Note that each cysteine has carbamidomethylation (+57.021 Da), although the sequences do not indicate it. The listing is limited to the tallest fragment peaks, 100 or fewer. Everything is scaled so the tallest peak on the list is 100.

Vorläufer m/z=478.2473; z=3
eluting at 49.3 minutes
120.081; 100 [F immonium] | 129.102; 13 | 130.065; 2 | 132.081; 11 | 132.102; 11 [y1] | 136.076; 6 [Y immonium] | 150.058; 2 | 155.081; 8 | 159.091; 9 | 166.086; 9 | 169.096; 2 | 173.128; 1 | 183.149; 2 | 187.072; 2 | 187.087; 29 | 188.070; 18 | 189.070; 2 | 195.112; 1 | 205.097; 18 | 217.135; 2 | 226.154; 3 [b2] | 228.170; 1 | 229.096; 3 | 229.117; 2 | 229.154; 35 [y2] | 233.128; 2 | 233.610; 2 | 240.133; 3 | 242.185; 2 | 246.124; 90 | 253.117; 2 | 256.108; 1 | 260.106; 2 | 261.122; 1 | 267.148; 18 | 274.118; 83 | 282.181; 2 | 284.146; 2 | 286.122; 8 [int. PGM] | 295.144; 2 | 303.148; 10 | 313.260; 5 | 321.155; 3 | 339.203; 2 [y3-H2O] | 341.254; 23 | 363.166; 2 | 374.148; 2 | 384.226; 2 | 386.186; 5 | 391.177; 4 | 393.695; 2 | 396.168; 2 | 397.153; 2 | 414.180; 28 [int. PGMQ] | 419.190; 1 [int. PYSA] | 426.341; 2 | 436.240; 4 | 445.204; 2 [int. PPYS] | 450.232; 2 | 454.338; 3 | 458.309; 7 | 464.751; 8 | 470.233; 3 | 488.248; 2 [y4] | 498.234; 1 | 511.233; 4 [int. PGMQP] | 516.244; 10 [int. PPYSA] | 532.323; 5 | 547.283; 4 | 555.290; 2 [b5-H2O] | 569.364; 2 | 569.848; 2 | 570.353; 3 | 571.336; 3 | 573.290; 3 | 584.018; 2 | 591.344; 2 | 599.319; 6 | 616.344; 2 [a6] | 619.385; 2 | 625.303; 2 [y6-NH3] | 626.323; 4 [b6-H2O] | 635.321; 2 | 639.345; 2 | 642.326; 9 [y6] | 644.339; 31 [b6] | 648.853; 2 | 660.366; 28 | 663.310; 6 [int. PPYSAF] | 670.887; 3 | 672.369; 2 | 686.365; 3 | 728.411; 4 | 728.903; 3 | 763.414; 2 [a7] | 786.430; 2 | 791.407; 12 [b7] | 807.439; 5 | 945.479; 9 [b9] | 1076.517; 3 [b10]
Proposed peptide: KPPYSAFPGMQPL (confident, 99%)
Mass error: -1.4 ppm
Bonds covered: 7 of 12
Organism: Homo sapiens
Precursor neutral mass: 1431.720 Da
Order not fixed by the main ion series: K1-P2, P3-A6, P8-G9

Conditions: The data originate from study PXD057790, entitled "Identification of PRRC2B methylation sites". The sample material stems from Homo sapiens. The sample: strain: HEK 293T; extract: chymotrypsin digest. Enzyme: chymotrypsin. Instrument = Q Exactive; fragmentation = HCD.